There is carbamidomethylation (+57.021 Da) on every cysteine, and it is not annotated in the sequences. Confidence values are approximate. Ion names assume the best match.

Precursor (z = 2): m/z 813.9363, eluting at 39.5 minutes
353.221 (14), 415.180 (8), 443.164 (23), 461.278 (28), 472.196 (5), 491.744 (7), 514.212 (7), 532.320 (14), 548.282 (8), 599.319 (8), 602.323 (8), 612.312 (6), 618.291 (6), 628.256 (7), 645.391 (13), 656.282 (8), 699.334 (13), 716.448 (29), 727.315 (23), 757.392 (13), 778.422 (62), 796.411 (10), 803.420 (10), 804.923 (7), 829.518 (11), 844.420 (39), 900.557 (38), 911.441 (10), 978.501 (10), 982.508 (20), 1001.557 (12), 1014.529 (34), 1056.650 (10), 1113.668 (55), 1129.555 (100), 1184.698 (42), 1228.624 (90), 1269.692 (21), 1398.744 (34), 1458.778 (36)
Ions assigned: 461.278 is y5 | 645.391 is y7 | 829.518 is y9 | 900.557 is y10 | 1056.650 is y12 | 1113.668 is y13 | 1184.698 is y14 | 1458.778 is y17 | 778.422 is y18^2 | 443.164 is b5 | 514.212 is b6 | 628.256 is b8 | 727.315 is b9 | 911.441 is b11 | 415.180 is a5 | 804.923 is parent-H2O^2
Best hit: APGGCAGGVAIALASLGGK
Probability: 99%
Also possible: none in contention
Theoretical neutral mass: 1625.8559 Da
Error: +1.3 ppm
Matched intensity: 42%
Bond coverage: 11 of 18
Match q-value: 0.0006
Precursor neutral mass: 1625.858 Da
Residues the ladder does not order: G3-C5, L13-A14, S15-K19

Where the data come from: The origin of the sample is Arabidopsis thaliana. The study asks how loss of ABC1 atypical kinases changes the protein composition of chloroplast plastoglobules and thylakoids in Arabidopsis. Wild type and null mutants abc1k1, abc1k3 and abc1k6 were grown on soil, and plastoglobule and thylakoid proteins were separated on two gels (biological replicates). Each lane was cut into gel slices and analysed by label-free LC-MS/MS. Conditions of this sample: strain: Col-0; time: 2.5 weeks growth; medium: soil, 16 hour photoperiod. Digestion protease: trypsin. Spectra were acquired on Q Exactive.